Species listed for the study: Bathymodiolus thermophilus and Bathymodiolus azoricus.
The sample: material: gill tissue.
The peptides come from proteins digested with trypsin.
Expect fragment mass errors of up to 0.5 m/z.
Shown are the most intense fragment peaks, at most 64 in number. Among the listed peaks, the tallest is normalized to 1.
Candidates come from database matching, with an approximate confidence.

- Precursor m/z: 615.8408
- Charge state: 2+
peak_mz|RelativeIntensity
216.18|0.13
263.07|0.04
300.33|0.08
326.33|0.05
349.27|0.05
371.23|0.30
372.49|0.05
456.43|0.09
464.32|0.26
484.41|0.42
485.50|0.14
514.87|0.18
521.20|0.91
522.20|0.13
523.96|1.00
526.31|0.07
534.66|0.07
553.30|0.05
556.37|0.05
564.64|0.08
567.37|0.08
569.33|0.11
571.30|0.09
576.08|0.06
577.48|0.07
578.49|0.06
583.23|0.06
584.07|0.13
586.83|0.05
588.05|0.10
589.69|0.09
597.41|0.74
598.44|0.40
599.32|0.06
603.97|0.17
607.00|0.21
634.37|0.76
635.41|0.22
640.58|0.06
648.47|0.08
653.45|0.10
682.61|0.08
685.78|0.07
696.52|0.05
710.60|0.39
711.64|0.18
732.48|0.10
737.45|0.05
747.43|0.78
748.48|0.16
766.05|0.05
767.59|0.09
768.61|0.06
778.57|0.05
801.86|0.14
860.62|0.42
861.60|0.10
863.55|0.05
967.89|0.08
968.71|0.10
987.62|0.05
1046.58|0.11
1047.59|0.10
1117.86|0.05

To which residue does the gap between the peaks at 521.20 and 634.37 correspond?
With a residue mass of 113.08, leucine or isoleucine (L/I) matches the gap of 113.17.

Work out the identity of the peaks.
349.27,y3+
371.23,b3+
456.43,a4+
464.32,y4+
484.41,b4+
485.50,b4+ M+1
514.87,y9-H2O++
521.20,y5+
522.20,y5+ M+1
523.96,y9++
597.41,b5+
607.00,precursor-H2O++
634.37,y6+
635.41,y6+ M+1
682.61,a6+
710.60,b6+
711.64,b6+ M+1
747.43,y7+
748.48,y7+ M+1
767.59,b7+
860.62,y8+
861.60,y8+ M+1
1046.58,y9+

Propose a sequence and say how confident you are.
1. LAWLIIGDSDK (0.99)

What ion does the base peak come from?
What appears at m/z 523.96 is y9++, namely the last 9 residues (WLIIGDSDK), charge 2+.

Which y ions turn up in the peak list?
y3, y4, y5, y6, y7, y8 and y9.